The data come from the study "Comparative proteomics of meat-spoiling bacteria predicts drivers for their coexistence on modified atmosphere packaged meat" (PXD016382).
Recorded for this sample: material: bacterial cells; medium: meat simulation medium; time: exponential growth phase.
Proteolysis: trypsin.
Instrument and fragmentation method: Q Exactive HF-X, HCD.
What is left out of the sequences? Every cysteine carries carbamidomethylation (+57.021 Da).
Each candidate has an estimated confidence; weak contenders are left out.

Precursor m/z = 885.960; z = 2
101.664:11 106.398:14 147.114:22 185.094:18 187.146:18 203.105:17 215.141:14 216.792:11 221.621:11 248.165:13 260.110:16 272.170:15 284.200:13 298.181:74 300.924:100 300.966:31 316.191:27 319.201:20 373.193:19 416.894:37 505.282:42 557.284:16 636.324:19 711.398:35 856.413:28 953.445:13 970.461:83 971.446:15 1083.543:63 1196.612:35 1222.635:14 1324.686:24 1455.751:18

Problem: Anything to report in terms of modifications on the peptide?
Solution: Modifications to report: none.

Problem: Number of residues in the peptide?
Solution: Peptide length = 15 residues.

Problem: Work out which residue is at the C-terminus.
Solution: Residue: lysine (K).

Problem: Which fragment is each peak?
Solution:
147.114: y1
248.165: y2
319.201: y3
505.282: y4
636.324: y5
856.413: y7
970.461: y8
1083.543: y9
1324.686: y11
203.105: b2
316.191: b3
185.094: b2-H2O
298.181: b3-H2O
557.284: b5-H2O
187.146: internal TL-CO
215.141: internal TL
260.110: internal MQ
373.193: internal LMQ

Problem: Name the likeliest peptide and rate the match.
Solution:
  TTLMQLINGYMWATK - 0.99

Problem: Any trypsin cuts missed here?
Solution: Count: 0.

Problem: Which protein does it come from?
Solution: ABC transporter ATP-binding protein (RAK27_10870, A0AAW9K096, Carnobacterium maltaromaticum), residues 41 to 55.

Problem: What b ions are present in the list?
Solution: b2 and b3.